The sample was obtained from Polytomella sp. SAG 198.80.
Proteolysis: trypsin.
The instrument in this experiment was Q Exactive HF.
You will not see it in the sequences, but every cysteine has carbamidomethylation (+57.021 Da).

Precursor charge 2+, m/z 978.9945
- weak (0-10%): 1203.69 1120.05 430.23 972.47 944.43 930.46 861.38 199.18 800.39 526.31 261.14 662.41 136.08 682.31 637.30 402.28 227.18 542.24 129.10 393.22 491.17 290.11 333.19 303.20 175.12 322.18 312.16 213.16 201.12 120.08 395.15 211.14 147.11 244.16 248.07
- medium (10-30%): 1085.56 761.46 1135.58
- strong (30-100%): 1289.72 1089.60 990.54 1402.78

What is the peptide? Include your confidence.
GSYSCISLVNDVGLVAFR, 99%

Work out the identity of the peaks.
[(175.12, "y1"), (322.18, "y2"), (393.22, "y3"), (662.41, "y6"), (761.46, "y7"), (990.54, "y9"), (1089.60, "y10"), (1289.72, "y12"), (1402.78, "y13"), (395.15, "b4"), (290.11, "b3-H2O"), (201.12, "int. IS"), (213.16, "int. LV"), (248.07, "int. SC"), (120.08, "F immonium"), (136.08, "Y immonium")]

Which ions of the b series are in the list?
b4.